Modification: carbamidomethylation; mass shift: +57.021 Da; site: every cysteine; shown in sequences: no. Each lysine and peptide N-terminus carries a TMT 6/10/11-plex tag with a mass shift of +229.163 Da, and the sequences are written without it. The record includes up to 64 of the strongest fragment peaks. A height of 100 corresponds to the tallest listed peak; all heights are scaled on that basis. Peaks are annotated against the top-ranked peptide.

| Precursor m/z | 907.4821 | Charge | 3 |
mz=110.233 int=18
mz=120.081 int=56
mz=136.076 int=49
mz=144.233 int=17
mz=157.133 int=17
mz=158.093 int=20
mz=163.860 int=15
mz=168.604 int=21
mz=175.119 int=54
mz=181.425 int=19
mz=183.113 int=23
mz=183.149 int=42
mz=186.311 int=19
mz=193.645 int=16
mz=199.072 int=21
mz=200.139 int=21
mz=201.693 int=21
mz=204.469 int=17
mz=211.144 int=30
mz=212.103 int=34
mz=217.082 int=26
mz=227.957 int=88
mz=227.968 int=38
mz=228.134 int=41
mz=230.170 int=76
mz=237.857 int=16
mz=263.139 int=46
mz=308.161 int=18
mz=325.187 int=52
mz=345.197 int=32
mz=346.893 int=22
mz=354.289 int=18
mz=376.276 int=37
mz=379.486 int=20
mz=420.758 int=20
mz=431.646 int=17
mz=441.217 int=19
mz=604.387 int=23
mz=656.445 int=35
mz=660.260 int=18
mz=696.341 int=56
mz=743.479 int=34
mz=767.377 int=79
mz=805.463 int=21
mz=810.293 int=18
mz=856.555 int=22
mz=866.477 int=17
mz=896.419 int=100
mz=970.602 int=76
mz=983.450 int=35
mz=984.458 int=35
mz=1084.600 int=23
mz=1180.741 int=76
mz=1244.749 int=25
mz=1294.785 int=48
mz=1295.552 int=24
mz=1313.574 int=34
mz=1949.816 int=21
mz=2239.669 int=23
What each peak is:
ion	m/z
immonium Y	136.076
y1-NH3	158.093
y1	175.119
intact tag	230.170
internal LNP	325.187
b1	345.197
y6	656.445
b4	696.341
y7	743.479
b5	767.377
y8	856.555
b6	896.419
y9	970.602
b7	983.450
b7 isotope	984.458
y11	1180.741
y12	1294.785
b10-H2O	1295.552
b10	1313.574
Proposed peptide: DYSTAESNSELNPLNLSALLLAR 99%
Modified residues: only the fixed ones; Monoisotopic mass: 2719.4231 Da; Bonds covered: 13 of 22; Neutral mass: 2719.424 Da; Order not fixed by the main ion series: Y2-T4, N8-E10, P13-L14, A18-A22

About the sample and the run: This sample is of Drosophila melanogaster origin. Sample details: material: embryos; time: 18-24 h after egg laying; extract: anti-HA immunoprecipitation; mixed conditions: BRWD3-HA IP and Oregon-R control IP, 3 replicates each. The digesting enzyme was trypsin. Measured on Orbitrap Fusion (HCD).